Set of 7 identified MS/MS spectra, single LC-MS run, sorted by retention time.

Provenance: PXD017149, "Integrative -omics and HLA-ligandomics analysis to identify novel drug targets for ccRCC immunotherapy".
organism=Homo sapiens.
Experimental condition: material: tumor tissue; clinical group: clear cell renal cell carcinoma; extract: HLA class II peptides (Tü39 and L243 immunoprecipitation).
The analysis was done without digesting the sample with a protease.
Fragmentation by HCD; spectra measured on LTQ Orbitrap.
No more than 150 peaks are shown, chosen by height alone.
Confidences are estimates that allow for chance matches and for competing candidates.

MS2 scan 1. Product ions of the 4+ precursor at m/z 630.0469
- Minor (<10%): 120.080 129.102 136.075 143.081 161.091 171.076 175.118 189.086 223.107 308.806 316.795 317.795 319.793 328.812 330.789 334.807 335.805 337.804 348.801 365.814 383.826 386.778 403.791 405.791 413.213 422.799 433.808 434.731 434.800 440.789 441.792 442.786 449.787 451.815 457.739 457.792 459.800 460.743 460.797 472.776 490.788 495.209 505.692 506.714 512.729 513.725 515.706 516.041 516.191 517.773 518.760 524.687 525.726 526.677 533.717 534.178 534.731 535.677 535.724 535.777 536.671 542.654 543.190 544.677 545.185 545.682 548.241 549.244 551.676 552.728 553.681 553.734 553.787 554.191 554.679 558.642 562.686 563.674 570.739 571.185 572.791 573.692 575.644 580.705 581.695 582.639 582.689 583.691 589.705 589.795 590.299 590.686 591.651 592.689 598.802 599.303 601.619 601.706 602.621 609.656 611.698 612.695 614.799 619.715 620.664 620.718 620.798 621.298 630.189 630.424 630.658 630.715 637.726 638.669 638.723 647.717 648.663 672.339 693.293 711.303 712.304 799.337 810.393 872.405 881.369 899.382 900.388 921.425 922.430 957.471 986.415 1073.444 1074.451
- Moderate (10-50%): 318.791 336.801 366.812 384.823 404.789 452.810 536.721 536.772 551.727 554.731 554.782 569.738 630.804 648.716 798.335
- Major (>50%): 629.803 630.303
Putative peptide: SRGKSSSYSKQFTSSTSYNRGDS [fairly high]
Theoretical neutral mass: 2516.1528 Da; Precursor error: +2.3 ppm; Neutral mass: 2516.158 Da
Ions assigned:
798.34  y7
711.30  y6
136.08  imm(Y)
548.24  y5
899.38  y8
799.34  y7 13C
120.08  imm(F)
712.30  y6 13C
1073.44  y10
986.42  y9
900.39  y8 13C
598.80  b11^2
672.34  b12^2
549.24  y5 13C
599.30  b11^2 13C
693.29  y6-H2O
1074.45  y10 13C
589.80  b11-H2O^2
881.37  y8-H2O
590.30  b11-H2O^2 13C

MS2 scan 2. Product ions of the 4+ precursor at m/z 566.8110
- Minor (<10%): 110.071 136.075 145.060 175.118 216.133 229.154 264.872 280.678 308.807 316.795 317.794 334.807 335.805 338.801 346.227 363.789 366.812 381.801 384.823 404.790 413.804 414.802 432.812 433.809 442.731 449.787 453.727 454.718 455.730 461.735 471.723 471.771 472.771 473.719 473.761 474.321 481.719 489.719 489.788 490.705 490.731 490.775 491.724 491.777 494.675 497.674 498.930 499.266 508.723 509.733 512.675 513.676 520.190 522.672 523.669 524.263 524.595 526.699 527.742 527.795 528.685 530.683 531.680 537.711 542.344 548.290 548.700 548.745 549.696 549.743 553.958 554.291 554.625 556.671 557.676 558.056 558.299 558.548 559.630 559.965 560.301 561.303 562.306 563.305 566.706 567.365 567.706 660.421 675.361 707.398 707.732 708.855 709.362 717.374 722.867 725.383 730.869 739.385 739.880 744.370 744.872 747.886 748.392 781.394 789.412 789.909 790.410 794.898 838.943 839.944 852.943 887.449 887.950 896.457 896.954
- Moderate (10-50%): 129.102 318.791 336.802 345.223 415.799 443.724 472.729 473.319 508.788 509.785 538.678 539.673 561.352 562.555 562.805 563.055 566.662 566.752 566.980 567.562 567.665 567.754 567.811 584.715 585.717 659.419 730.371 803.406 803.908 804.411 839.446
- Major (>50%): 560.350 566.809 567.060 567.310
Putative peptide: GSNSNRYERLKATQVSKGIR [fairly high]
Theoretical neutral mass: 2263.2145 Da; Precursor error: +0.2 ppm; Neutral mass: 2263.215 Da
Ions assigned:
566.81  prec^4
567.06  prec^4 13C
567.31  prec^4 13C2
560.35  y5
345.22  y3
567.56  prec^4 13C3
562.56  prec-NH3^4
803.41  b14^2
473.32  y4
803.91  b14^2 13C
659.42  y6
562.81  prec-NH3^4 13C
561.35  y5 13C
563.06  prec-NH3^4 13C2
804.41  b14^2 13C2
730.37  b13-H2O^2
175.12  y1
563.31  prec-NH3^4 13C3
562.31  prec-H2O^4
660.42  y6 13C
280.68  y5^2
471.77  y9-NH3^2
136.08  imm(Y)
474.32  y4 13C
707.73  y18^3 13C
542.34  y5-H2O
730.87  b13-H2O^2 13C
896.95  b16^2 13C
794.90  b14-NH3^2
852.94  b15^2
346.23  y3 13C
887.95  b16-H2O^2 13C
887.45  b16-H2O^2
145.06  b2
707.40  y18^3
896.46  b16^2

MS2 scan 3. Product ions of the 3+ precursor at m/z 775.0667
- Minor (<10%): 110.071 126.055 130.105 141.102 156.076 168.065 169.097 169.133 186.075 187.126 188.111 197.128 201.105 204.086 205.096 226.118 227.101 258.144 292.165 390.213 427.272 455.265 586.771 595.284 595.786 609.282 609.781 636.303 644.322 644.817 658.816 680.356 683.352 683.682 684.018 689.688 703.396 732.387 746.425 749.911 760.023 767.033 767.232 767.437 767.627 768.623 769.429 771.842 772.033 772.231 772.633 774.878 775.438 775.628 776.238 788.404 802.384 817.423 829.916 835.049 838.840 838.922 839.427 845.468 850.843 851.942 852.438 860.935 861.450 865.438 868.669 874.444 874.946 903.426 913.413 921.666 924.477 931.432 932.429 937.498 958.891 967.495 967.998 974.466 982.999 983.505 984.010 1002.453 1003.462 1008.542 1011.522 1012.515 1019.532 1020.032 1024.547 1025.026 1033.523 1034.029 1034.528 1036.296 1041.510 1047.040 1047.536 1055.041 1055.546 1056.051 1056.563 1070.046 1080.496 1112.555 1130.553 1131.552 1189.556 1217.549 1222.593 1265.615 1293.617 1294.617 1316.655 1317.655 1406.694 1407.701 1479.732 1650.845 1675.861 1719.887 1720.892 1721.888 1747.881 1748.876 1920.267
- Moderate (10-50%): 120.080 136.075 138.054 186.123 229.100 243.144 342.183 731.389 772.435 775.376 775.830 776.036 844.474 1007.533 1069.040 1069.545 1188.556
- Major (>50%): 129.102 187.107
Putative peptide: FGGKPMIIYKGGTSREGGQTAPA [fairly high]
Theoretical neutral mass: 2322.1791 Da; Precursor error: -0.3 ppm; Neutral mass: 2322.178 Da
Ions assigned:
187.11  y2
1188.56  y13
1069.55  b21^2 13C
342.18  int PMI
844.47  b8
136.08  imm(Y)
731.39  b7
1069.04  b21^2
120.08  imm(F)
1007.53  b9
243.14  int GGK
1189.56  y13 13C
188.11  y2 13C
1070.05  b21^2 13C2
455.27  int PMII
1033.52  b20^2
390.21  b4
732.39  b7 13C
169.10  y2-H2O
1316.66  y14
1034.03  b20^2 13C
1025.03  b20-NH3^2
1317.66  y14 13C
258.14  y3
968.00  y19^2 13C
983.00  b19^2
983.51  b19^2 13C
1034.53  b20^2 13C2
1008.54  b9 13C
1479.73  y15
746.43  int PMIIYK
967.50  y19^2
205.10  b2
703.40  a7
984.01  b19^2 13C2

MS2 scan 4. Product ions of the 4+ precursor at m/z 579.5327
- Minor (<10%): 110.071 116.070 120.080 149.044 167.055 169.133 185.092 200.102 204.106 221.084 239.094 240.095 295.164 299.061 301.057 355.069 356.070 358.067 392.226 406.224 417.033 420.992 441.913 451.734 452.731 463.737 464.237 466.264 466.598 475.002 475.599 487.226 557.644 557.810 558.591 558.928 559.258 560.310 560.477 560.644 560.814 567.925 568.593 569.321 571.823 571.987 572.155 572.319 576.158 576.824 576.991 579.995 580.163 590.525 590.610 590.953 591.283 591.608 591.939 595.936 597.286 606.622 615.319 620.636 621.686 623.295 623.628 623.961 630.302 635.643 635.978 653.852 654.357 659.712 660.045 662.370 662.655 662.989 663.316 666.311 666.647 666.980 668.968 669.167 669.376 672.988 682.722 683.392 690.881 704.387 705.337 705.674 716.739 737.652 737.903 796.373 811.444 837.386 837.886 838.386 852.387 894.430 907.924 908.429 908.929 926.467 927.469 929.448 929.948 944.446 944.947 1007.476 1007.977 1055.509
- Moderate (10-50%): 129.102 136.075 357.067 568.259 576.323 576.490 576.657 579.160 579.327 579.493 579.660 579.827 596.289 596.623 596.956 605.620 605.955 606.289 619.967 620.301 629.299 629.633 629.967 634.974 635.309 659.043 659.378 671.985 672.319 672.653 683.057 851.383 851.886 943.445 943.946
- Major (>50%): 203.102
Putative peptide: DNTRKPVDEYKDCHLAQVPS [high]
Theoretical neutral mass: 2314.1012 Da; Precursor error: +0.2 ppm; Neutral mass: 2314.102 Da
Ions assigned:
203.10  y2
629.63  b16^3 13C
672.32  b17^3 13C
629.30  b16^3
671.99  b17^3
629.97  b16^3 13C2
672.65  b17^3 13C2
605.96  b15^3 13C
136.08  imm(Y)
605.62  b15^3
943.95  b16^2 13C
943.45  b16^2
606.29  b15^3 13C2
851.38  b14^2
568.26  b14^3 13C
851.89  b14^2 13C
567.93  b14^3
110.07  imm(H)
944.45  b16^2 13C2
630.30  b16^3 13C3
926.47  b8
204.11  y2 13C
463.74  b8^2
615.32  b5
672.99  b17^3 13C3
185.09  y2-H2O
1007.98  b17^2 13C
908.43  b15^2 13C
837.39  y8-NH3
568.59  b14^3 13C2
852.39  b14^2 13C2
907.92  b15^2
1007.48  b17^2
606.62  b15^3 13C3
811.44  b7
406.22  b7^2
927.47  b8 13C
908.93  b15^2 13C2
464.24  b8^2 13C
838.39  y8-NH3 13C
200.10  int AQ
487.23  b4
944.95  b16^2 13C3
1055.51  b9

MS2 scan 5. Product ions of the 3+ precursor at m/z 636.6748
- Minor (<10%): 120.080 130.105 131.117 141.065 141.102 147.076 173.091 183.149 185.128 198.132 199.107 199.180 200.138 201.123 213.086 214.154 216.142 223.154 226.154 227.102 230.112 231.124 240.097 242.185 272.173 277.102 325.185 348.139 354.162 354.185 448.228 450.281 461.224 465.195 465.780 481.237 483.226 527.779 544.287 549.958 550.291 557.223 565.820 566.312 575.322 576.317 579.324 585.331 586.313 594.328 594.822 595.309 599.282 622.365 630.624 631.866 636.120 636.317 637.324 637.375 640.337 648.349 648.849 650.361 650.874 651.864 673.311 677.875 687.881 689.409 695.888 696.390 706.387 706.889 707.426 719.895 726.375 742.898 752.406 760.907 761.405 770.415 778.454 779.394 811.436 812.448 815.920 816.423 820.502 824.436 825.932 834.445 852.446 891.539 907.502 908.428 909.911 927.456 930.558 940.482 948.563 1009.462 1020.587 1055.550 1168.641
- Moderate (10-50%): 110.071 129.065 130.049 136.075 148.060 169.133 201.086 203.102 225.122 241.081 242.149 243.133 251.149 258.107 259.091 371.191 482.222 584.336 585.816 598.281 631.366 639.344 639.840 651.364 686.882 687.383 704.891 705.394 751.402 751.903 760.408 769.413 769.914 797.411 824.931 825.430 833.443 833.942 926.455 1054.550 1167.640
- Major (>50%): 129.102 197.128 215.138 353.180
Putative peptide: ELQEIQLKEAKHIAEE [high]
Theoretical neutral mass: 1907.0000 Da; Precursor error: +1.3 ppm; Neutral mass: 1907.003 Da
Ions assigned:
215.14  a2
353.18  b3-H2O
824.93  y14-NH3^2
259.09  y2-H2O
225.12  b2-H2O
482.22  b4-H2O
242.15  int LQ
110.07  imm(H)
769.41  y13^2
258.11  int QE
825.43  y14-NH3^2 13C
371.19  b3
598.28  y5
704.89  y12^2
148.06  y1
833.44  y14^2
926.46  y8
639.84  y11-NH3^2
769.91  y13^2 13C
1054.55  y9
833.94  y14^2 13C
760.41  y13-H2O^2
705.39  y12^2 13C
1167.64  y10
639.34  y11-H2O^2
201.09  int EA
243.13  b2
797.41  y7
251.15  int HI
130.05  y1-H2O
824.44  y14-H2O^2
695.89  y12-H2O^2
216.14  a2 13C
770.42  y13^2 13C2
1168.64  y10 13C
595.31  b5-H2O
927.46  y8 13C
277.10  y2
726.38  y6
648.35  y11^2
1055.55  y9 13C
760.91  y13-H2O^2 13C
240.10  int QE-H2O
640.34  y11-NH3^2 13C
696.39  y12-H2O^2 13C
834.45  y14^2 13C2
173.09  int EA-CO
354.16  b3-NH3
348.14  y3
242.19  int LK
825.93  y14-NH3^2 13C2
450.28  int AKHI
223.15  int HI-CO
230.11  int QE-CO
354.19  b3-H2O 13C
648.85  y11^2 13C
599.28  y5 13C
185.13  int IA
527.78  y9^2
214.15  int LQ-CO
483.23  b4-H2O 13C
200.14  int AK
461.22  y4
779.39  y7-H2O
761.41  y13-H2O^2 13C2

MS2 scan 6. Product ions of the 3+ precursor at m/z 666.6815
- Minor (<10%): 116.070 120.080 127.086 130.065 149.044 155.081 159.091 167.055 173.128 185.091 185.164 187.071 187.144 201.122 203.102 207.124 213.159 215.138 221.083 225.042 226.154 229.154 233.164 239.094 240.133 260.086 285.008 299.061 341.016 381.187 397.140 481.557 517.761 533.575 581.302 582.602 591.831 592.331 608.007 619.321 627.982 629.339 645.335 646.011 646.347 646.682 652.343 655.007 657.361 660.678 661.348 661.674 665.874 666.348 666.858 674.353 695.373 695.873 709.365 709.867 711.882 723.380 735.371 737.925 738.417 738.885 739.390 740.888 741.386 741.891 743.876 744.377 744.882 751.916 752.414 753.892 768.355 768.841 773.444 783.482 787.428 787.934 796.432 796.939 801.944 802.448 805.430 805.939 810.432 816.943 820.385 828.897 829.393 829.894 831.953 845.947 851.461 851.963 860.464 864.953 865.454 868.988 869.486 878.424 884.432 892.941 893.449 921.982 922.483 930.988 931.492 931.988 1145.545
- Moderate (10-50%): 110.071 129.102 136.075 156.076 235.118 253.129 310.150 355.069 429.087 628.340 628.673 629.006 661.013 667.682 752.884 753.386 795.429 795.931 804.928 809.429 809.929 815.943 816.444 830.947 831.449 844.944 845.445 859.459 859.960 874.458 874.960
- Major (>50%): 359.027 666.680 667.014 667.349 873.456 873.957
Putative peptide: DGSLWRYRAGLAASLAGPH [high]
Theoretical neutral mass: 1997.0231 Da; Precursor error: -0.2 ppm; Neutral mass: 1997.023 Da
Ions assigned:
667.01  prec^3 13C
666.68  prec^3
667.35  prec^3 13C2
873.46  b17^2
873.96  b17^2 13C
874.46  b17^2 13C2
628.67  y18^3 13C
156.08  y1
253.13  y2
110.07  imm(H)
628.34  y18^3
752.88  b14^2
667.68  prec^3 13C3
235.12  y2-H2O
809.43  b15^2
809.93  b15^2 13C
844.94  b16^2
310.15  y3
753.39  b14^2 13C
845.45  b16^2 13C
629.01  y18^3 13C2
661.01  prec-H2O^3 13C
136.08  imm(Y)
804.93  y15-NH3^2
874.96  b17^2 13C3
805.43  y15-NH3^2 13C
660.68  prec-H2O^3
810.43  b15^2 13C2
159.09  imm(W)
381.19  y4
661.35  prec-H2O^3 13C2
845.95  b16^2 13C2
753.89  b14^2 13C2
709.37  b13^2
743.88  b14-H2O^2
744.38  b14-H2O^2 13C
629.34  y18^3 13C3
260.09  b3
805.94  y15-NH3^2 13C2
652.34  y7
1145.55  b10-NH3
709.87  b13^2 13C
723.38  y8
744.88  b14-H2O^2 13C2
581.30  y6
922.48  b18^2 13C
711.88  y14-NH3^2
517.76  b8^2
921.98  b18^2

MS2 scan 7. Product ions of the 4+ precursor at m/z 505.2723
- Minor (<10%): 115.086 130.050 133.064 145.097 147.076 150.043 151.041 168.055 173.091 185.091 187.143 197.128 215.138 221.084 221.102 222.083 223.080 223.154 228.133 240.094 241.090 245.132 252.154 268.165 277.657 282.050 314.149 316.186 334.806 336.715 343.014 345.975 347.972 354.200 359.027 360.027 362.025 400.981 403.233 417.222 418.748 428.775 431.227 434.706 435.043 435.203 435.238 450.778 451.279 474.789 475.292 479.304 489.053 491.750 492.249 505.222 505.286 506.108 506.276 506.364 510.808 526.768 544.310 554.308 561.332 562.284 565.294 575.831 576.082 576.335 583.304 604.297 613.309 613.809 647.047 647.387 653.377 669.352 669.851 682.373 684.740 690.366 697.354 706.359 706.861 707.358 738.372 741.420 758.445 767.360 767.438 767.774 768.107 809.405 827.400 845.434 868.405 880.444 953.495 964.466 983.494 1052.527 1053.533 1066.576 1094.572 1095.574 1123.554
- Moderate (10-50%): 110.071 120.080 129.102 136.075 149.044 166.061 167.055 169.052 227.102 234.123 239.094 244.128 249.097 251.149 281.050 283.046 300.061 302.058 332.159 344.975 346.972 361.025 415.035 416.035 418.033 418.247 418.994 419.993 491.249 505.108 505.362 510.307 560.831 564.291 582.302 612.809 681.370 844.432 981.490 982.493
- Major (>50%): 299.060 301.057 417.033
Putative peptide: IHPSFVLTAAHCLRDIPQ [high]
Theoretical neutral mass: 2017.0568 Da; Precursor error: +1.7 ppm; Neutral mass: 2017.060 Da
Ions assigned:
244.13  y2
251.15  b2
981.49  y8
582.30  b5
491.25  y8^2
120.08  imm(F)
110.07  imm(H)
681.37  b6
564.29  b5-H2O
982.49  y8 13C
844.43  y7
227.10  y2-NH3
612.81  y11^2
332.16  int PSF
147.08  y1
669.35  y12^2
491.75  y8^2 13C
431.23  int PSFV
613.31  y11^2 13C
314.15  int PSF-H2O
682.37  b6 13C
223.15  a2
845.43  y7 13C
669.85  y12^2 13C
583.30  b5 13C
252.15  b2 13C
983.49  y8 13C2
1052.53  y9
562.28  y10^2
565.29  b5-H2O 13C
741.42  y6
613.81  y11^2 13C2
554.31  a5
130.05  y1-NH3
827.40  y7-NH3
245.13  y2 13C
526.77  y9^2
653.38  a6
435.24  b4
604.30  y11-NH3^2
1053.53  y9 13C
544.31  int PSFVL
964.47  y8-NH3
1123.55  y10
492.25  y8^2 13C2
417.22  b4-H2O